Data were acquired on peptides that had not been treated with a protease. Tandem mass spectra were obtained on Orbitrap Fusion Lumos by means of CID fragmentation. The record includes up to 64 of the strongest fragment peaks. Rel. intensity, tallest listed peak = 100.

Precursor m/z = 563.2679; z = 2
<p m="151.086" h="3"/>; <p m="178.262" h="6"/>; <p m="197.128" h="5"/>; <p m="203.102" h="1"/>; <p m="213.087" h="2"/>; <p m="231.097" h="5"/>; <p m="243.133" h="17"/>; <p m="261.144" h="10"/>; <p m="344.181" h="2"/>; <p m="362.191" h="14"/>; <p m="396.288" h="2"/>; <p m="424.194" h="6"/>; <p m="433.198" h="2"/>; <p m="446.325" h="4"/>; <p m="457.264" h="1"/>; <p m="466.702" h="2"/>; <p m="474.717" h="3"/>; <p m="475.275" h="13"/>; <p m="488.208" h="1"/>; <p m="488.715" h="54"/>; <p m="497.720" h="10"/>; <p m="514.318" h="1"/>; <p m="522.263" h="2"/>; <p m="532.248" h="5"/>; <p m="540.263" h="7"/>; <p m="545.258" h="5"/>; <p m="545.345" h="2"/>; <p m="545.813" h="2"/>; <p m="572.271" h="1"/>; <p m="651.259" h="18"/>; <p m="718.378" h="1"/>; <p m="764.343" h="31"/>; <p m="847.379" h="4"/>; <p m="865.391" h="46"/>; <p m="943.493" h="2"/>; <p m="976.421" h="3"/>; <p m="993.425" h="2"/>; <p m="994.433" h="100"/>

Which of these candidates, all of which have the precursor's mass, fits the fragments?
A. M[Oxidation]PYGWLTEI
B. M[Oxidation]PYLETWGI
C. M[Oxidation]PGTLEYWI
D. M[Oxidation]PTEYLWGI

A: M[Oxidation]PYGWLTEI. b and y ions matched: 8 for A, 2 for B, 1 for C and 1 for D.

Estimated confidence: 98%
Matched peaks: 994.433 (b8), 865.391 (b7), 764.343 (b6), 651.259 (b5), 243.133 (y2-H2O), 362.191 (y3), 475.275 (y4), 261.144 (y2), 231.097 (internal-TE), 847.379 (b7-H2O), 976.421 (b8-H2O), 344.181 (y3-H2O), 213.087 (internal-TE-H2O), 203.102 (internal-TE-CO), 718.378 (y6), 457.264 (y4-H2O)